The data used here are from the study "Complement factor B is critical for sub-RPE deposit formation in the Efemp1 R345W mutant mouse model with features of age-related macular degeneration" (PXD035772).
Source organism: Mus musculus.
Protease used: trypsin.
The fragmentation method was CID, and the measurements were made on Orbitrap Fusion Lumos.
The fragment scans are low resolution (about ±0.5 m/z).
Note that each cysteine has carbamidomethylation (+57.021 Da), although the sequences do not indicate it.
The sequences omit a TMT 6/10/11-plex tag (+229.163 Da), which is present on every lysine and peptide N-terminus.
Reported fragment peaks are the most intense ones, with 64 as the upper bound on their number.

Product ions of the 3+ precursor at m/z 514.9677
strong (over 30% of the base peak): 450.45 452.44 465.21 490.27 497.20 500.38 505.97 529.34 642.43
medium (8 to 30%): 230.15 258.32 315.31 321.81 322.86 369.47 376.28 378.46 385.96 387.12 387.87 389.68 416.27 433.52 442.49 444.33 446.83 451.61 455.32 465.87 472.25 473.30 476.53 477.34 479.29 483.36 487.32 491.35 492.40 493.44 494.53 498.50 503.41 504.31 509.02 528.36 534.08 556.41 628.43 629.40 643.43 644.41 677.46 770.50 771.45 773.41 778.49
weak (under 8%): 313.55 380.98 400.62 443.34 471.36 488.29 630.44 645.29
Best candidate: QTALQQEARIR
Probability correct: 0.75
Other candidates: VLDVNDNAPK (confidence 0.10)
Neutral mass: 1541.881 Da
Labelled peaks, taking the likeliest candidate: b7-H2O^2 = 505.97 | b6^2 = 450.45 | y4-H2O = 497.20 | y5 = 644.41 | y4^2 or y6^3 = 258.32 | b9^2 = 628.43 | y3 = 444.33 | y5+i = 645.29